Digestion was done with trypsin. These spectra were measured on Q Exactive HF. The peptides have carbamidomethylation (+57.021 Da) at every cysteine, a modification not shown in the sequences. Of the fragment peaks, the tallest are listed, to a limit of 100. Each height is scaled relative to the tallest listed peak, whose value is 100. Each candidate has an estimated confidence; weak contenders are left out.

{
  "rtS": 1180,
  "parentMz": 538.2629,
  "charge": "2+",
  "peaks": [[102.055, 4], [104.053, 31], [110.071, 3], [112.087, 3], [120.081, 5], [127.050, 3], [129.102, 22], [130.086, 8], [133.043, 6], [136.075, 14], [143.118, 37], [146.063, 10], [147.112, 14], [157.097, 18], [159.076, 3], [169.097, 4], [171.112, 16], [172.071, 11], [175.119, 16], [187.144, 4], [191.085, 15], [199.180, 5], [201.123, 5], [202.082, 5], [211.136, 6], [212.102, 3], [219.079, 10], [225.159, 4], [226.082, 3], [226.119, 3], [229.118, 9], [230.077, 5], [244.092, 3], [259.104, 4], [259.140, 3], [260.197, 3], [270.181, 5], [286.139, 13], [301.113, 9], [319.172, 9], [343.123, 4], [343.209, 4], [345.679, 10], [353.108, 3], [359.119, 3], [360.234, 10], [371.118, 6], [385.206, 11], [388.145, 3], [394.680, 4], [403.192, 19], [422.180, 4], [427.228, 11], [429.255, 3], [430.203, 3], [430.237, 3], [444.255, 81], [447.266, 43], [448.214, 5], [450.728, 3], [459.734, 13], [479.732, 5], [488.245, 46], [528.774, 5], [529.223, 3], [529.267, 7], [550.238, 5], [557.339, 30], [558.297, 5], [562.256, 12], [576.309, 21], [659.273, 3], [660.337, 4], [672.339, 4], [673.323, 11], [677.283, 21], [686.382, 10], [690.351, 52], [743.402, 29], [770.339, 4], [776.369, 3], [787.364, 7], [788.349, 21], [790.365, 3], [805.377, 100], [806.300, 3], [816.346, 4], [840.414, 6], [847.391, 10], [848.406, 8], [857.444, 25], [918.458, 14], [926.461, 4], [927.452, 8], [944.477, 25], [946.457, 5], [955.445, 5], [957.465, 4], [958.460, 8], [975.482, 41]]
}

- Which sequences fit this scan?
  MSNGEIPATR, 0.99

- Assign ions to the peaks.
  * 102.055 = imm E
* 104.053 = imm M
* 112.087 = imm R-17
* 175.119 = y1
* 191.085 = a2
* 219.079 = b2
* 259.104 = int SNG
* 259.140 = y2-17
* 301.113 = int NGE
* 388.145 = int SNGE
* 427.228 = y4-17
* 444.255 = y4
* 557.339 = y5
* 686.382 = y6
* 743.402 = y7
* 840.414 = y8-17
* 857.444 = y8
* 926.461 = y9-18
* 927.452 = y9-17
* 944.477 = y9

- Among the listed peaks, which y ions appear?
  y1, y4, y5, y6, y7, y8 and y9.

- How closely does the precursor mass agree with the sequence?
  The calculated value is m/z 538.2637, and the resulting error is -1.4 ppm.

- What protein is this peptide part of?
  Calcium-binding mitochondrial carrier protein Aralar1-like (LOC116308297, A0A6P8J4E0, Actinia tenebrosa), residues 197 to 206.

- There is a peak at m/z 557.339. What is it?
  The peak at m/z 557.339 is assigned to y5, which represents the last 5 residues (IPATR), charge 1+.